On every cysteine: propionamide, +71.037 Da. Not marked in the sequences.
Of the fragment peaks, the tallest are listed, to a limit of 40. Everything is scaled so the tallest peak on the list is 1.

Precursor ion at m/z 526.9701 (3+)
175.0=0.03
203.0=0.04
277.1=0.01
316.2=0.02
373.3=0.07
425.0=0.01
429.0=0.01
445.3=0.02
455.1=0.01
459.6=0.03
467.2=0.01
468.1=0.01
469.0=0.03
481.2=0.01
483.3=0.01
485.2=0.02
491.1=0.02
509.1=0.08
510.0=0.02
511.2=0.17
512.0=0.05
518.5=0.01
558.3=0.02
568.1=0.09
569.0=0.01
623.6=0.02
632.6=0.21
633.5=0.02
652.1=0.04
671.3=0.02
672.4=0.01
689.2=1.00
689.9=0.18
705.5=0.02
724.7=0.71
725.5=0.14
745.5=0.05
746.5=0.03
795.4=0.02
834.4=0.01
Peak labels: [(745.5, "y6"), (373.3, "y6 2+"), (511.2, "y8 2+ +FE"), (568.1, "y9 2+ +L"), (632.6, "y10 2+ +E"), (689.2, "y11 2+ +L"), (459.6, "y11 3+"), (724.7, "y12 2+ +A"), (203.0, "b2 +MA"), (834.4, "b7"), (175.0, "a2"), (746.5, "y6 M+1")]
Ranked matches:
  MALELFEPFIIKK (0.99)
Mods: none | Chemical formula: C77H123N15O18S | Theoretical neutral mass: 1577.8891 Da | Explained intensity: 74% | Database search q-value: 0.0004 | Residues the ladder does not order: F6-E7, P8-K13

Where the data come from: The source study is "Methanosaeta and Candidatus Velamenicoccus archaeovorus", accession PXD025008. Sample details: run type: fraction series; organism: Methanosaeta and Candidatus Velamenicoccus archaeovorus (enrichment culture); material: cells; medium: methanogenic medium with limonene as carbon source; fraction: gel slice 01. Digestion was done with trypsin. Fragmentation was carried out by CID, with LTQ Orbitrap Velos as the instrument. Low-resolution MS/MS; allow 0.5 m/z on fragment masses.